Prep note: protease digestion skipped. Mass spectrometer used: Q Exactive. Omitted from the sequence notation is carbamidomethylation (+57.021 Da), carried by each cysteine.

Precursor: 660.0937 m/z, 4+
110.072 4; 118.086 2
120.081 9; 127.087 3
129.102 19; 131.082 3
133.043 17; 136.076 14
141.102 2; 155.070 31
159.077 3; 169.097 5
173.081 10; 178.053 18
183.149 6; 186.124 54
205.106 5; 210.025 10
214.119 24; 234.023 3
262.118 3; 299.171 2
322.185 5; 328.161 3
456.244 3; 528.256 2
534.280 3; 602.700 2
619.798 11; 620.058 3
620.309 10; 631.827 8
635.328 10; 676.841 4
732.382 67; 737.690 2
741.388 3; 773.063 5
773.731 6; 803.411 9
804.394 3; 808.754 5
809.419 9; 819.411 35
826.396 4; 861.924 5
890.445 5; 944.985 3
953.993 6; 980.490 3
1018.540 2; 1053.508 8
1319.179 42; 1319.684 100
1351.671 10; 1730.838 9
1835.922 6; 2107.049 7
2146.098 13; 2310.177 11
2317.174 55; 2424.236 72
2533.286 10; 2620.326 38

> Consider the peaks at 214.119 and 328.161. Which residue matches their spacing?
Observed 114.042, residue mass 114.043, matched to asparagine (N).

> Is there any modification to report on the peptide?
No modifications to list.

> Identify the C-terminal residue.
Cysteine, written C.

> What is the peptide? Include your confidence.
#1 NVNFQKAINEKLGQYASPTAKRC, near certain

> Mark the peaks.
Imm-F at 120.081, AS-CO internal at 131.082, Imm-C(cam) at 133.043, Imm-Y at 136.076, AS internal at 159.077, a2 at 186.124, b2 at 214.119, NF internal at 262.118, AIN internal at 299.171, b3 at 328.161, y4 at 534.280, y11++ at 619.798, y5 at 635.328, y6 at 732.382, y21+++ at 808.754, y7 at 819.411, y15++ at 861.924, y8 at 890.445, b17-NH3++ at 944.985, y17++ at 953.993, y9 at 1053.508, prec++ at 1319.179, prec++ isotope at 1319.684, y12 at 1351.671, y16 at 1835.922, y19-NH3 at 2146.098, y20 at 2310.177, y21 at 2424.236